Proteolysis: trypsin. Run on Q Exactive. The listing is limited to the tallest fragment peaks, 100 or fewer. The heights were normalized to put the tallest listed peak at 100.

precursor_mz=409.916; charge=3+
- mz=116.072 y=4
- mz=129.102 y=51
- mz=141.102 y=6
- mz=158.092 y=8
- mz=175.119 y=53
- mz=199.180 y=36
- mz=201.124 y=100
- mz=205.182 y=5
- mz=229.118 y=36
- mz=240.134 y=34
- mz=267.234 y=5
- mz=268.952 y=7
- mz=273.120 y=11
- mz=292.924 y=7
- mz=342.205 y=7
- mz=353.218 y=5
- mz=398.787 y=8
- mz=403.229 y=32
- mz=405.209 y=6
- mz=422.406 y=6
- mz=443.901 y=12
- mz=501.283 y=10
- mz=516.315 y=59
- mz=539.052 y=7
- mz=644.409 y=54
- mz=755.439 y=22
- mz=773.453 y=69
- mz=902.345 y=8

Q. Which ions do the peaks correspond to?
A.
mz,ion
158.092,y1-NH3
175.119,y1
199.180,a2
201.124,int(LD-CO)
229.118,int(LD)
273.120,y2-NH3
342.205,b3
403.229,y3
501.283,y8++
516.315,y4
644.409,y5
755.439,y6-H2O
773.453,y6

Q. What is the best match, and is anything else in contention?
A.
- ILDIEKLLDR 99%

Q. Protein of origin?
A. Putative sugar transporter subunit: ATP-binding component of ABC superfamily transporter (ycjV, A0A0B7H0P6, Treponema phagedenis), residues 121 to 130; it is shared, with other genes numbering 1.

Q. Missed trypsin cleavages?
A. The count is 1, after K6.